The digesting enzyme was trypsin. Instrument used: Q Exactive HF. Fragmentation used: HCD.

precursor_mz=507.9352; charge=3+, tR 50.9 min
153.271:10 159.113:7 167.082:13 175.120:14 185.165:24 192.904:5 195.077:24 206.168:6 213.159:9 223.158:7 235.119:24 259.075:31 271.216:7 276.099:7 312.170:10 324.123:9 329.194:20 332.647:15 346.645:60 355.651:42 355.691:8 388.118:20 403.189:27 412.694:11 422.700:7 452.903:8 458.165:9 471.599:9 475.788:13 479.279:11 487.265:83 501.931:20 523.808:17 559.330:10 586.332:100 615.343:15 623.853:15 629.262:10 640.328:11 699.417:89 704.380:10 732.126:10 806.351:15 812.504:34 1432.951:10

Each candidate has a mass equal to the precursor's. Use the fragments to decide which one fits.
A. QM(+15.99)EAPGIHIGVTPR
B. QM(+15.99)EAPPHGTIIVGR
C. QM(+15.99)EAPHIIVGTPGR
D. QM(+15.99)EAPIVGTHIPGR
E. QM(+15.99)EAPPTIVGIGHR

Selected: C, QM(+15.99)EAPHIIVGTPGR.

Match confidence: 99%
Peak assignments:
- 175.120: y1+
- 185.165: int IV-CO
- 213.159: int IV
- 235.119: int PH
- 259.075: b2-NH3+
- 276.099: b2+
- 312.170: y3-NH3+
- 329.194: y3+
- 346.645: b6-H2O++
- 355.651: b6++
- 388.118: b3-NH3+
- 403.189: b7-H2O++
- 487.265: y5+
- 501.931: precursor-H2O+++
- 523.808: y10++
- 559.330: y11++
- 586.332: y6+
- 615.343: y12-NH3++
- 623.853: y12++
- 699.417: y7+
- 806.351: b7-NH3+
- 812.504: y8+